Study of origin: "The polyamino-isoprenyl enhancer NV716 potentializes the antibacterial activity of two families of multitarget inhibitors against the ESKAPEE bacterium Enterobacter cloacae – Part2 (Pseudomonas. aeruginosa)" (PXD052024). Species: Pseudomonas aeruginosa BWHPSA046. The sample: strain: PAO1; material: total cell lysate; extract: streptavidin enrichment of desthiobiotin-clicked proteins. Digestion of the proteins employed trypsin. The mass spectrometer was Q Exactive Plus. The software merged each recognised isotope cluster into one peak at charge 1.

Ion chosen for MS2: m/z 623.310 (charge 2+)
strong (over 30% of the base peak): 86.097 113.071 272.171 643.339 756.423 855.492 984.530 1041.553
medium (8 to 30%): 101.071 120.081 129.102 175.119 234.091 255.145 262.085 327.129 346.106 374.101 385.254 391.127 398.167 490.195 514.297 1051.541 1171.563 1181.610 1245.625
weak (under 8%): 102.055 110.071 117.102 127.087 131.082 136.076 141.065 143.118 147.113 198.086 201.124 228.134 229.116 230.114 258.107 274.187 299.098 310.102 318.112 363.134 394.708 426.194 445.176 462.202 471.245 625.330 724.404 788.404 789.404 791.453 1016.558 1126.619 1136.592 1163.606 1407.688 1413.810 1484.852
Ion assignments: 756.423: y6, 855.492: y7, 643.339: y5, 1041.553: y9, 272.171: y2, 86.097: Imm-L/I, 984.530: y8, 514.297: y4, 391.127: b3, 262.085: b2, 385.254: y3, 490.195: b4, 175.119: y1, 327.129: b3-CH4SO, 255.145: y2-NH3, 234.091: a2, 426.194: b4-CH4SO, 229.116: EV internal, 198.086: b2-CH4SO, 201.124: EV-CO internal, 363.134: a3, 462.202: a4, 625.330: y5-H2O, 102.055: Imm-E, 471.245: EVLE internal
Candidates:
* [Carbamidomethyl]-M[Oxidation]GEVLEEIPR, 0.90
Mods: carbamidomethylation on the N-terminus and oxidation on M1 | Elemental formula: C52H88N14O19S | Calculated monoisotopic mass: 1244.6071 Da | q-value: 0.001 | Order not fixed by the main ion series: none